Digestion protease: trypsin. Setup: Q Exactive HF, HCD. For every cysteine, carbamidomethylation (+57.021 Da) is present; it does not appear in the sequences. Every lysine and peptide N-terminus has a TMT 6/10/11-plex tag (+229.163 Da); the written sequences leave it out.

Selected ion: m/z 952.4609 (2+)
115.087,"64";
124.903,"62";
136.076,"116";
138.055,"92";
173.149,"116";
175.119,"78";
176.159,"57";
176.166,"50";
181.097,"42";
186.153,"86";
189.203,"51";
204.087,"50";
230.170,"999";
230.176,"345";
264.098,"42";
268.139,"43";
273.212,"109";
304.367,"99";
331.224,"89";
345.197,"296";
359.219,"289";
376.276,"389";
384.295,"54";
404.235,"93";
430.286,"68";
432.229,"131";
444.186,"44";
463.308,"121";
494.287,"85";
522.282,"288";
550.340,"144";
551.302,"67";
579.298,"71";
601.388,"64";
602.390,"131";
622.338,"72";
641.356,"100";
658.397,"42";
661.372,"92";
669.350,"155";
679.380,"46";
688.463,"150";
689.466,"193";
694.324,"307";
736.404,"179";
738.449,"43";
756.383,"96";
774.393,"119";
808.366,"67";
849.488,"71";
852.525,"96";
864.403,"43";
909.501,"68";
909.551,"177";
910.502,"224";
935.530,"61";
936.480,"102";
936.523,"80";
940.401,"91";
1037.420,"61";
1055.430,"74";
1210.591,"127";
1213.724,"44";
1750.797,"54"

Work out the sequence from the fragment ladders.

The precursor m/z of 952.4609 at charge 2+ translates to a neutral mass of 1902.907 Da.

The y series goes from the C-terminus, and its starting value is water plus a proton (19.018):
y1 376.276: +357.258 = K(+229.16)
y2 463.308: +87.032 = S
y3 550.340: +87.032 = S
y4 679.380: +129.040 = E
y5 736.404: +57.024 = G
y6 849.488: +113.084 = L/I
y7 936.523: +87.035 = S
y9 1210.591: +274.068 = a gap that could be C(+57.02) + N
End of the y ladder to MH+: 693.32 = residues left unassigned

b series (read from the N-terminus; start 1.007, a proton):
b1 345.197: +344.190 = D with the terminal +229.16
b2 432.229: +87.032 = S
b3 579.298: +147.069 = F
b4 694.324: +115.026 = D
b5 808.366: +114.042 = N
b7 1055.430: +247.064 = a gap that could be C(+57.02) + S

Between the cleavages of b 808.366 and y 936.523, by the precursor mass: 160.03 = C(+57.02)

The matching sequence is DSFDNCSLGESSK, which has a calculated mass of 1902.904 Da. The mass differences alone cannot distinguish L from I.

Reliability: confident
Ion assignments:
- 376.276: y(1)
- 463.308: y(2)
- 550.340: y(3)
- 679.380: y(4)
- 736.404: y(5)
- 849.488: y(6)
- 936.523: y(7)
- 1210.591: y(9)
- 345.197: b(1)
- 432.229: b(2)
- 579.298: b(3)
- 694.324: b(4)
- 808.366: b(5)
- 1055.430: b(7)
- 661.372: y(4)-H2O
- 1037.420: b(7)-H2O
- 404.235: a(2)
- 551.302: a(3)
- 230.170: cleaved tag